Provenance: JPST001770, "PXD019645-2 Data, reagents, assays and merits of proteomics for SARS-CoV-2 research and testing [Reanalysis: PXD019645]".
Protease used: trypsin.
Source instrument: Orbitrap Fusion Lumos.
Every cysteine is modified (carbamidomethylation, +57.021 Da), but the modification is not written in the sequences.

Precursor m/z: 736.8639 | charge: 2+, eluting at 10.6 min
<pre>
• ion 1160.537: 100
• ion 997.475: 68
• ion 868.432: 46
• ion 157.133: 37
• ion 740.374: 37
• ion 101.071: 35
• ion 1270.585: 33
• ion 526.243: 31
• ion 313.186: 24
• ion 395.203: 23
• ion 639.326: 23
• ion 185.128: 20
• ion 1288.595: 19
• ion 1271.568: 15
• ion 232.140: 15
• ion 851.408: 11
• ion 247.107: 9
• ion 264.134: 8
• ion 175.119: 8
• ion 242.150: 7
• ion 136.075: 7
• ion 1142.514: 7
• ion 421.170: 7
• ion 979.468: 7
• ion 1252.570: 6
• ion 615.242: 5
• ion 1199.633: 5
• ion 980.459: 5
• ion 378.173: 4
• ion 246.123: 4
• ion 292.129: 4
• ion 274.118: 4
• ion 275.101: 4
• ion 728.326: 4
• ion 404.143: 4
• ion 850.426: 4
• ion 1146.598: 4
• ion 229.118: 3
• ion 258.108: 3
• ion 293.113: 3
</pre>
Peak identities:
  101.071 Imm-Q
  136.075 Imm-Y
  157.133 a(2)
  175.119 y(1)
  185.128 b(2)
  232.140 y(2)
  242.150 int. LQ
  258.108 int. EQ
  264.134 int. QY-CO
  275.101 int. YE-H2O
  292.129 int. QY
  293.113 int. YE
  313.186 b(3)
  378.173 y(3)-NH3
  395.203 y(3)
  421.170 int. QYE
  526.243 y(4)
  639.326 y(5)
  740.374 y(6)
  850.426 y(7)-H2O
  851.408 y(7)-NH3
  868.432 y(7)
  979.468 y(8)-H2O
  997.475 y(8)
  1160.537 y(9)
  1270.585 y(10)-H2O
  1271.568 y(10)-NH3
  1288.595 y(10)
Shortlist:
1. ALQYEQTLMYGR, 0.99
Mass error: +0.2 ppm
Intensity explained: 91%